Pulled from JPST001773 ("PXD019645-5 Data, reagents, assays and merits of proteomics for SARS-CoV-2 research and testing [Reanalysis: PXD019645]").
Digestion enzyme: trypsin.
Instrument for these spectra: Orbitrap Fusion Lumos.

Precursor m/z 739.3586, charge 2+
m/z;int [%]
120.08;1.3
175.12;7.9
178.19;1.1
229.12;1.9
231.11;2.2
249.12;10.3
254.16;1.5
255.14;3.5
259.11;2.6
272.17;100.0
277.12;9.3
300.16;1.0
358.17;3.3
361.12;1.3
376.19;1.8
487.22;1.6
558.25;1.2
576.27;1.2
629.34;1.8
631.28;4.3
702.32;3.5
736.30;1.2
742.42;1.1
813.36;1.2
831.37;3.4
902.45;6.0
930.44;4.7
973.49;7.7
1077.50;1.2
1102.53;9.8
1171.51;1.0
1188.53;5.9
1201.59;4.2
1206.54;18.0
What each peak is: 120.08 (F immonium); 175.12 (y1); 229.12 (int(VE)); 249.12 (a2); 254.16 (y2-H2O); 255.14 (y2-NH3); 259.11 (b2-H2O); 272.17 (y2); 277.12 (b2); 300.16 (int(VEA)); 358.17 (b3-H2O); 361.12 (int(EAC[Carbamidomethyl])); 376.19 (b3); 487.22 (b4-H2O); 558.25 (b5-H2O); 576.27 (b5); 629.34 (y5); 736.30 (b6); 742.42 (y6); 831.37 (b7-H2O); 902.45 (y7); 973.49 (y8); 1102.53 (y9); 1188.53 (b10-H2O); 1201.59 (y10); 1206.54 (b10)
Call: EFVEAC[Carbamidomethyl]LNKDPR
Estimated probability: 0.99
Molecular formula: C63H100N18O21S
Calculated mass: 1476.7031 Da
Backbone bonds with an ion: 8 of 11
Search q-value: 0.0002
Precursor neutral mass: 1476.703 Da